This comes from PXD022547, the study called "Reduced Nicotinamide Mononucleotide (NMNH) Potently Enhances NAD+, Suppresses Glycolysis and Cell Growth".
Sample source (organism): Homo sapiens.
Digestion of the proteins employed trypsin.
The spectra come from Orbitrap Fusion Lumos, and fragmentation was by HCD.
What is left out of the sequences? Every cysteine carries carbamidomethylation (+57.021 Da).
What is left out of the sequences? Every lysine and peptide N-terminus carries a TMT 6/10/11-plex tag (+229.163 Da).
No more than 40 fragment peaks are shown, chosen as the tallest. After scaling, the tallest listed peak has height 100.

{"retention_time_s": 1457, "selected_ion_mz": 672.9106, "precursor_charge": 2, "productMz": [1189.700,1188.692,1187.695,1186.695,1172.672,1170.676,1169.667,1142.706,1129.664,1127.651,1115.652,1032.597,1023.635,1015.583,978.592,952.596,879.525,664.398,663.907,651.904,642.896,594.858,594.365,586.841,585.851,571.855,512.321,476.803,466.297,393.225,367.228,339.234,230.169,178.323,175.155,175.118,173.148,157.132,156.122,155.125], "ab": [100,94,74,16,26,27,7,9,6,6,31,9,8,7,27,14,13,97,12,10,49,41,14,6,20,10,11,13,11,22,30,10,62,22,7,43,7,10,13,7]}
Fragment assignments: [(175.118, "y1"), (230.169, "whole tag"), (339.234, "a1"), (367.228, "b1"), (393.225, "y3"), (466.297, "b2"), (476.803, "b4++"), (512.321, "b5++"), (585.851, "b6++"), (663.907, "precursor-H2O++"), (664.398, "precursor-NH3++"), (879.525, "y5"), (952.596, "b4"), (978.592, "y6"), (1023.635, "b5")]
Hits:
1. HVKEAFR (prob. 99%)
Monoisotopic mass: 1343.8079 Da; Intensity explained: 39%; Observed mass: 1343.807 Da; Residues whose order the peaks leave open: K3-E4